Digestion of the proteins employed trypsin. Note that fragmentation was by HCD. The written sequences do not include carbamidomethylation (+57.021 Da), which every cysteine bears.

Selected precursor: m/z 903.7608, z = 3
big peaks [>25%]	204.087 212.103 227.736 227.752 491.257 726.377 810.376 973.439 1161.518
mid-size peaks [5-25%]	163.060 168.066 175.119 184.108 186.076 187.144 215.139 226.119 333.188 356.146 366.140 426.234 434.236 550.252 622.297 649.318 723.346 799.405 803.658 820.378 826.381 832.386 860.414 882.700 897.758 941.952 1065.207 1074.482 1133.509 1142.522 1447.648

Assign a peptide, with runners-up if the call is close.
{"TLPNPPPEEVSTGTQSTYSTMGTASR": "99%"}

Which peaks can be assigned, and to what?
[(175.119, "y1"), (187.144, "a2"), (215.139, "b2"), (333.188, "y3"), (356.146, "internal PEE"), (426.234, "b4"), (434.236, "y4"), (491.257, "y5"), (550.252, "internal PPPEE"), (622.297, "y6"), (649.318, "internal PPPEEV"), (723.346, "y7"), (810.376, "y8"), (832.386, "y24(3+)"), (897.758, "precursor-18(3+)"), (973.439, "y9"), (1074.482, "y10"), (1133.509, "y22-18(2+)"), (1142.522, "y22(2+)"), (1161.518, "y11"), (1447.648, "y14")]